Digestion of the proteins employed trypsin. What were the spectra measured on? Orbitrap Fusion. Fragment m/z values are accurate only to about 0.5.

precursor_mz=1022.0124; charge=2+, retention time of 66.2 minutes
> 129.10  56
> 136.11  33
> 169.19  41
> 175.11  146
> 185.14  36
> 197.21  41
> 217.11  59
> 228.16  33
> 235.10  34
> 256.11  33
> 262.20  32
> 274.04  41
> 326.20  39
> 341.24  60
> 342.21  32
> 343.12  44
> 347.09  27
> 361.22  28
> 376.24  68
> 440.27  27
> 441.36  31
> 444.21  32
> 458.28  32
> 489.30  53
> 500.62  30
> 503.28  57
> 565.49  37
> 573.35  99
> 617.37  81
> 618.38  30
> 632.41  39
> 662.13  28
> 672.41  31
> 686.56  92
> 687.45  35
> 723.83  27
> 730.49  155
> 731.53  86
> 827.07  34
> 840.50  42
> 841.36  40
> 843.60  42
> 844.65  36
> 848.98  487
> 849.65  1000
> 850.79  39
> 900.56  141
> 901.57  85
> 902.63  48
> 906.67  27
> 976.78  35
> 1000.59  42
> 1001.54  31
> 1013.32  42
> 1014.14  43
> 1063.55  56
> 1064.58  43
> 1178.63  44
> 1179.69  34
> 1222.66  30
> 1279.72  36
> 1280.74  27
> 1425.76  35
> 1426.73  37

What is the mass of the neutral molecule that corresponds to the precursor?
The calculation (m/z − 1.00728) × 2 returns 2042.010 Da.

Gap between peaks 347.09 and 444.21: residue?
The residue matching the gap of 97.12 is proline (P), residue mass 97.05.

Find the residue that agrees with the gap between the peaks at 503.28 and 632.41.
Delta = 129.13; match: glutamate (E) (residue mass 129.04).

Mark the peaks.
- y1 +R, 175.11
- y4 +QVT, 503.28
- y5 +E, 632.41
- y8 +LRV, 1000.59
- y9(2+) +E, 565.49
- y11(2+) +LE, 686.56
- y14(2+) +PVE, 848.98
- y15(2+) +D, 906.67
- b3 +AC[Carbamidomethyl]D, 347.09
- b4 +P, 444.21
- b6 +VE, 672.41
- y8 iso1, 1001.54

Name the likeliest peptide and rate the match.
AC[Carbamidomethyl]DPVELEELRVEQVTR
Probability correct: 0.99

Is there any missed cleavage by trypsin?
The missed-cleavage count is 1, with no cut after R11.

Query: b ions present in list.
b3, b4 and b6.